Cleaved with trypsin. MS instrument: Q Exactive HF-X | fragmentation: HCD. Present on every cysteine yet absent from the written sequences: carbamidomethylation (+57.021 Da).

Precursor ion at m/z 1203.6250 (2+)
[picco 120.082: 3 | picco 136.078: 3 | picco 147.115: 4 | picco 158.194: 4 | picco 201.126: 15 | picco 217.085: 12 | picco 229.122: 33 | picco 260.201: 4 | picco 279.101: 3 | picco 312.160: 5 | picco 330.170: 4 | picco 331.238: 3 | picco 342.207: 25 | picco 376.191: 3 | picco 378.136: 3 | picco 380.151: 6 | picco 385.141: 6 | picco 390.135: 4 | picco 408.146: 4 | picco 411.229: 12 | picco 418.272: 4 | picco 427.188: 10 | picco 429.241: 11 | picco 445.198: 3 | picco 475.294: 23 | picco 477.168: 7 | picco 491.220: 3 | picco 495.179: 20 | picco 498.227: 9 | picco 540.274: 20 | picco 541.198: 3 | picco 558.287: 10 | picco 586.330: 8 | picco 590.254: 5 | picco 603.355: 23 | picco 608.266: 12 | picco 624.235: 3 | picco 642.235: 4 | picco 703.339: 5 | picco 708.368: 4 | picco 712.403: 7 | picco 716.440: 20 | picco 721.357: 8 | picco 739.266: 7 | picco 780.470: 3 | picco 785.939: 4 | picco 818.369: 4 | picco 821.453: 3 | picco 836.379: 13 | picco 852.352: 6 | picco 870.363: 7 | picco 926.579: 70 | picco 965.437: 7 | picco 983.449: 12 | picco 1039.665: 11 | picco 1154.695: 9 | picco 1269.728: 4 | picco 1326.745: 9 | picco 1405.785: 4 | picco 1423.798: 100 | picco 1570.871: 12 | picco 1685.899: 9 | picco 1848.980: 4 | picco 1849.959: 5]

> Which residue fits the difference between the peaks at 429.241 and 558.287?
The spacing of 129.046 matches glutamate (E), whose residue mass is 129.043.

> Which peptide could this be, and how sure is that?
1. DLLSEYDFPGDDIPIIQGSALK (prob. 99%)

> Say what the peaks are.
m/z 147.115: y1
m/z 260.201: y2
m/z 331.238: y3
m/z 418.272: y4
m/z 475.294: y5
m/z 603.355: y6
m/z 716.440: y7
m/z 926.579: y9
m/z 1039.665: y10
m/z 1154.695: y11
m/z 1269.728: y12
m/z 1326.745: y13
m/z 1423.798: y14
m/z 712.403: y14^2
m/z 1570.871: y15
m/z 785.939: y15^2
m/z 1685.899: y16
m/z 1848.980: y17
m/z 229.122: b2
m/z 342.207: b3
m/z 429.241: b4
m/z 558.287: b5
m/z 721.357: b6
m/z 836.379: b7
m/z 983.449: b8
m/z 586.330: y6-NH3
m/z 1405.785: y14-H2O
m/z 411.229: b4-H2O
m/z 540.274: b5-H2O
m/z 703.339: b6-H2O
m/z 818.369: b7-H2O
m/z 965.437: b8-H2O
m/z 201.126: a2
m/z 217.085: internal SE
m/z 279.101: internal YD
m/z 312.160: internal LSE-H2O
m/z 330.170: internal LSE
m/z 380.151: internal SEY
m/z 385.141: internal PGDD
m/z 390.135: internal EYD-H2O
m/z 408.146: internal EYD
m/z 495.179: internal SEYD
m/z 498.227: internal PGDDI
m/z 120.082: Imm-F
m/z 136.078: Imm-Y